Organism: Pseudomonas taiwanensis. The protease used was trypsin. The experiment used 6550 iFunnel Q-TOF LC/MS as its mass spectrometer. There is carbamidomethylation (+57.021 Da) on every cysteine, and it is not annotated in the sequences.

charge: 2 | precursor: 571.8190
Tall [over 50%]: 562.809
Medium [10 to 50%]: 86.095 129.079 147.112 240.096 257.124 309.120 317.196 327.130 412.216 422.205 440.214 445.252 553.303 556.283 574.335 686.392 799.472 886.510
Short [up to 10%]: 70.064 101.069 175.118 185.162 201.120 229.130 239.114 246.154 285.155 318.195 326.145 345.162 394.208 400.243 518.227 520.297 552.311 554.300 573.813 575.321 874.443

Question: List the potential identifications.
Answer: {"QQSLLQGAAAR": 0.90}

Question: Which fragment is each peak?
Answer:
precursor-H2O²⁺	562.809
y5	445.252
b4-NH3	440.214
b3-NH3	327.130
Imm-L/I	86.095
y7	686.392
y9	886.510
b2	257.124
b2-NH3	240.096
y8	799.472
y3	317.196
b5-NH3	553.303
y6-NH3	556.283
b2-H2O	239.114
y2	246.154
y1	175.118
a1	101.069
a2	229.130
y8²⁺	400.243
b3-H2O	326.145
b5-H2O	552.311

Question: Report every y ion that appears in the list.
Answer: y1, y2, y3, y5, y7, y8 and y9.

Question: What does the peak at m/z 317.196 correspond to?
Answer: What appears at m/z 317.196 is y3, namely the last 3 residues (AAR), charge 1+.

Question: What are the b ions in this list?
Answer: b2.

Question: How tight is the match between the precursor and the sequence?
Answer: Calculated m/z: 571.8175; error: +2.7 ppm.